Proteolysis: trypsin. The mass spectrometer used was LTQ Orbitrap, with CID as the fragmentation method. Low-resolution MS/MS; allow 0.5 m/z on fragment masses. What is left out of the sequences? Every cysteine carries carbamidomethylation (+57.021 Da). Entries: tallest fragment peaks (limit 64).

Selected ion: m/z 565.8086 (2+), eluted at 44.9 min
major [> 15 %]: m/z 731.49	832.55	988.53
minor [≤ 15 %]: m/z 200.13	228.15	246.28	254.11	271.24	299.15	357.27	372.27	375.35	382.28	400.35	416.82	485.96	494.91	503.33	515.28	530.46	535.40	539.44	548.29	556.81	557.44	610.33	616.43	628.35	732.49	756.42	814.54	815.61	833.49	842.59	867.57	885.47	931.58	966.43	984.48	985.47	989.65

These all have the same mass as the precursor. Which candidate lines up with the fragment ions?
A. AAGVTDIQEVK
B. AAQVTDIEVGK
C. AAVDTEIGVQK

Answer: A
Match counts for b and y ions: 19 for A, 5 for B and 5 for C.

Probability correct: 0.99
Ion assignments: 246.28 -> y2, 375.35 -> y3, 503.33 -> y4, 616.43 -> y5, 731.49 -> y6, 832.55 -> y7, 931.58 -> y8, 988.53 -> y9, 494.91 -> y9++, 530.46 -> y10++, 200.13 -> b3, 299.15 -> b4, 400.35 -> b5, 515.28 -> b6, 628.35 -> b7, 756.42 -> b8, 885.47 -> b9, 984.48 -> b10, 485.96 -> y9-H2O++, 382.28 -> b5-H2O, 610.33 -> b7-H2O, 271.24 -> a4, 556.81 -> parent-H2O++, 732.49 -> y6 13C, 833.49 -> y7 13C, 985.47 -> b10 13C, 989.65 -> y9 13C